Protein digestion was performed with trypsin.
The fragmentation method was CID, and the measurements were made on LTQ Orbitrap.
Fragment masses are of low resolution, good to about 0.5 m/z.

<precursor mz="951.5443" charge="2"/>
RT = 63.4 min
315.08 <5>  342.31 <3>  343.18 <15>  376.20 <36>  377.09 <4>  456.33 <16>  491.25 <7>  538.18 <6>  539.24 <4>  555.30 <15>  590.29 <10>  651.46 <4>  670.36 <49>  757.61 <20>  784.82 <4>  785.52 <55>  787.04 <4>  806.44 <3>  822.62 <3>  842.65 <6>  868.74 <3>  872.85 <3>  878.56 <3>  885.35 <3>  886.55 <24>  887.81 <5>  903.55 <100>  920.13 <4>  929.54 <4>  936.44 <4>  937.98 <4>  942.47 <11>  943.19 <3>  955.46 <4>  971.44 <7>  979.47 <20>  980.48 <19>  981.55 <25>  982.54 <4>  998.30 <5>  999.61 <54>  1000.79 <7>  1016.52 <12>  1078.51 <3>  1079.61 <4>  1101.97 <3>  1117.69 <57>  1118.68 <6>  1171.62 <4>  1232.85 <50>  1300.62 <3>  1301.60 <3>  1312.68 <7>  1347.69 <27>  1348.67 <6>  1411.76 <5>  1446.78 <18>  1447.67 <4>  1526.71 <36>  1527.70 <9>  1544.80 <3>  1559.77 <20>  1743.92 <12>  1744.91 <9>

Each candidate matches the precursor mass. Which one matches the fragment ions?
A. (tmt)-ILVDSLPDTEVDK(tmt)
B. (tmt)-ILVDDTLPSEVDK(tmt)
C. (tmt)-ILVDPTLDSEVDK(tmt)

B

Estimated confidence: firm, 99%
Peak identities:
- 903.55: y6+
- 1117.69: y8+
- 785.52: b5+
- 999.61: b7+
- 1232.85: y9+
- 670.36: b4+
- 376.20: y1+
- 1526.71: b12+
- 1347.69: y10+
- 981.55: b7-H2O+
- 886.55: b6+
- 1559.77: y12+
- 757.61: a5+
- 1446.78: y11+
- 456.33: b2+
- 343.18: b1+
- 555.30: b3+
- 1016.52: y7+
- 942.47: precursor-H2O++
- 590.29: y3+
- 1527.70: b12+ M+1
- 1000.79: b7+ M+1
- 1312.68: b10+
- 491.25: y2+
- 1118.68: y8+ M+1
- 1348.67: y10+ M+1
- 1411.76: b11+
- 315.08: a1+
- 377.09: y1+ M+1
- 982.54: b7-H2O+ M+1
- 1447.67: y11+ M+1
- 806.44: y5+
- 1078.51: b8-H2O+
- 885.35: y6-H2O+